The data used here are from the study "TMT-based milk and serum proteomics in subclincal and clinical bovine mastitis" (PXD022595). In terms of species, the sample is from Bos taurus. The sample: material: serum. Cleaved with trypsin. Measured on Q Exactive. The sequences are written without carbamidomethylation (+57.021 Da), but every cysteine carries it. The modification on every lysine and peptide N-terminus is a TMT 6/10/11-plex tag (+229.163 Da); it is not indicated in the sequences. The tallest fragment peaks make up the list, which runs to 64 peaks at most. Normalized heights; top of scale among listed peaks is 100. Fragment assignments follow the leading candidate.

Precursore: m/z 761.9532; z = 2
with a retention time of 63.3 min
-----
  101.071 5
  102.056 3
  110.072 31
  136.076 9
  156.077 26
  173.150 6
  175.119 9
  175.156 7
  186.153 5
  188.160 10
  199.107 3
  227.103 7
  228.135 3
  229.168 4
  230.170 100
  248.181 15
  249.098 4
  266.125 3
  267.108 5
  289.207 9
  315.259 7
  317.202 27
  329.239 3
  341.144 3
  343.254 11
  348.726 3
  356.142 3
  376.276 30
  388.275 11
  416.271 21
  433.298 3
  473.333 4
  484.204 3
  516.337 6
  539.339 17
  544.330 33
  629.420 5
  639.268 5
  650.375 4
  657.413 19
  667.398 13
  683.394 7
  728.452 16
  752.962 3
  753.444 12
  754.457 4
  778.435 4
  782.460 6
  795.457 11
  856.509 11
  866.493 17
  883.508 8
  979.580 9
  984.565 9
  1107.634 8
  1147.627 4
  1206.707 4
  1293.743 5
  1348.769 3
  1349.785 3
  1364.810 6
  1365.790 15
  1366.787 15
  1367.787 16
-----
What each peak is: 376.276 y1 +K, 539.339 y2 +Y, 667.398 y3 +Q, 795.457 y4 +Q, 866.493 y5 +A, 979.580 y6 +L, 1107.634 y7 +Q, 1206.707 y8 +V, 317.202 b1 +S, 416.271 b2 +V, 544.330 b3 +Q, 657.413 b4 +L, 728.452 b5 +A, 856.509 b6 +Q, 984.565 b7 +Q, 1147.627 b8 +Y, 650.375 y3-17, 778.435 y4-17, 289.207 a1, 388.275 a2, 516.337 a3, 629.420 a4, 753.444 prec-17(2+), 228.135 VQ internal, 101.071 immonium Q, 136.076 immonium Y, 230.170 intact tag
Match: SVQLAQQYK
Conf.: 0.99
Modified residues: only the fixed ones
Source protein: Apolipoprotein B (APOB, E1BNR0)
Residues: 2352-2360
Neutral mass: 1521.892 Da
Stretches of unproven order: none